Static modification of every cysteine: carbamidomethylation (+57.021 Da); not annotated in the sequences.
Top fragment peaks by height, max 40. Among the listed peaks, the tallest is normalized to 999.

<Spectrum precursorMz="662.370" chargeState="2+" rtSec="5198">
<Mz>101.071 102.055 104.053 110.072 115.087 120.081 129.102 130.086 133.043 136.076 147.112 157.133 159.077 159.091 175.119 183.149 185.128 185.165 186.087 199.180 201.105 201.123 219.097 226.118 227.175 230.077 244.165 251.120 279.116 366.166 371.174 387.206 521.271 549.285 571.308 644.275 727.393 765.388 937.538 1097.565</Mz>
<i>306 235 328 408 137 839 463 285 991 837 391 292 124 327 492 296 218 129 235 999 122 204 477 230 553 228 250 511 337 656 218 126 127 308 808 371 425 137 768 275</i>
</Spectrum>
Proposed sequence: IICPIGVPETPK
Reliability: secure
Elemental formula: C60H102N14O17S; Theoretical neutral mass: 1322.7268 Da; Explained intensity: 46%; Protein: Nucleosome-remodeling factor subunit BPTF (BPTF, Q12830); Residues: 1967-1978; Organism: Homo sapiens; Residues whose order the peaks leave open: P4-I5, G6-V7, P8-T10
Assignments: 102.055 = immonium E; 129.102 = y1-H2O; 130.086 = y1-NH3; 133.043 = immonium C(cam); 147.112 = y1; 199.180 = a2; 227.175 = b2; 244.165 = y2; 371.174 = ICP internal; 387.206 = b3; 549.285 = y10 2+; 571.308 = y5; 727.393 = y7; 937.538 = y9; 1097.565 = y10

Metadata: The sample comes from Homo sapiens. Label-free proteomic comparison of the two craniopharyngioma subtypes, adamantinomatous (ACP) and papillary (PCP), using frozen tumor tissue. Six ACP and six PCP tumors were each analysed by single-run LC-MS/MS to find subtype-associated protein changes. Proteolysis was carried out with trypsin. Spectra were acquired by HCD fragmentation; the instrument was Q Exactive Plus.